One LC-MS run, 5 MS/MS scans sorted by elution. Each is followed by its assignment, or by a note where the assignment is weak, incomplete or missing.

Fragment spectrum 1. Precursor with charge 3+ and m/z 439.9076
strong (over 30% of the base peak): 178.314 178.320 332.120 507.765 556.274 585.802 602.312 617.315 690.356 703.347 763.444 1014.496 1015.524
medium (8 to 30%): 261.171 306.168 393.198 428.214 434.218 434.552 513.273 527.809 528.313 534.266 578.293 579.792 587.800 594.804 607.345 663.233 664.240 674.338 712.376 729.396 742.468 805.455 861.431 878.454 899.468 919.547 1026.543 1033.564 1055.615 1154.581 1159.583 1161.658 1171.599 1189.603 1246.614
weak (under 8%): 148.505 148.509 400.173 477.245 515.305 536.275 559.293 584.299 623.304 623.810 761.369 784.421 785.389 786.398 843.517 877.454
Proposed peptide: LYEIARRHPY
Confidence: high
Also possible: none in contention
Fragment matches: 763.444 (c6), 556.274 (z4), 1026.543 (z8+H), 513.273 (z8^2+), 1189.603 (z9+H), 712.376 (z5), 729.396 (b6-NH3), 594.804 (z9^2+), 607.345 (c5), 919.547 (c7), 400.173 (z3), 784.421 (z6+H)

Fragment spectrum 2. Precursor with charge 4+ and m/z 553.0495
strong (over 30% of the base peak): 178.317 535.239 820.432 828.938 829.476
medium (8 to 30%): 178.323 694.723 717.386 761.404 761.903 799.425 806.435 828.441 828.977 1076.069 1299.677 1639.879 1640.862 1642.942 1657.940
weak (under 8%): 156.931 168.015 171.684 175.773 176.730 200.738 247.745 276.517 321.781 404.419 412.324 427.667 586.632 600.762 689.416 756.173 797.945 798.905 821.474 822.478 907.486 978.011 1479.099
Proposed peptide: not identified

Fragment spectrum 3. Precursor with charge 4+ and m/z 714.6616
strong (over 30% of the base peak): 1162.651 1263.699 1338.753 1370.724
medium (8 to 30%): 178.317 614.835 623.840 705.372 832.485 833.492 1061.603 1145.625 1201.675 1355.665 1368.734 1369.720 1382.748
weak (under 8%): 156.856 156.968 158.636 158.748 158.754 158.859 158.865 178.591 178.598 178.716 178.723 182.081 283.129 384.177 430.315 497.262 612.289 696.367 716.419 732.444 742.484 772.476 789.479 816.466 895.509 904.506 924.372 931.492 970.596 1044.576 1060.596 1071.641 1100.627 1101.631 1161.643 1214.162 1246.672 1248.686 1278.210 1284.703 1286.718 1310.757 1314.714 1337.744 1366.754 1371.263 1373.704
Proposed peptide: VGKKQLVEIEKVVLHPNYHQVDIGL
Confidence: low
Also possible: none in contention
Fragment matches: 1161.643 (b20-H2O^2+), 696.367 (z18^3+), 1278.210 (z22^2+), 430.315 (c4), 1214.162 (z21^2+), 1371.263 (c24^2+), 895.509 (c23^3+)

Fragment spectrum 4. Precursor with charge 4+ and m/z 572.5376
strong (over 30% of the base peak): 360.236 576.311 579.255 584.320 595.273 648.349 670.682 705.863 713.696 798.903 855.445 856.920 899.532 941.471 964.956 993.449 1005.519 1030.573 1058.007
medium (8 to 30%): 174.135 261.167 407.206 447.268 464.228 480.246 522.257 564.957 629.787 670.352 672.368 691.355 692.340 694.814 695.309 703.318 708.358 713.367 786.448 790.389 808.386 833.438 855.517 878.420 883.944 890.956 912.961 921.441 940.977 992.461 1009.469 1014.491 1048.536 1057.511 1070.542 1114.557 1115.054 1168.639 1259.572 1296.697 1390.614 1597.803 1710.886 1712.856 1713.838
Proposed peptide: none found

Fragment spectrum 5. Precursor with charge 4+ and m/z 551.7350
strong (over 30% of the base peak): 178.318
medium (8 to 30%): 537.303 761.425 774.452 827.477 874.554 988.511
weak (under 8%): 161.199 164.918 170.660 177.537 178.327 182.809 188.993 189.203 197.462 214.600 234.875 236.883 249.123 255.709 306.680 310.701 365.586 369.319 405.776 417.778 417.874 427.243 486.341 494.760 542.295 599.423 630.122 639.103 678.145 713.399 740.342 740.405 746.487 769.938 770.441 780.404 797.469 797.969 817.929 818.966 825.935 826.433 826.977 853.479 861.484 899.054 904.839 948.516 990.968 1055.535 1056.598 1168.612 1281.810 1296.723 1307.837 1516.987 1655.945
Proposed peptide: no peptide assigned

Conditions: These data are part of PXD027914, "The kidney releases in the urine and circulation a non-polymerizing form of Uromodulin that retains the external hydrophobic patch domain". The sample comes from Homo sapiens. The proteins had been digested by chymotrypsin. For these spectra the fragmentation method was EThcD.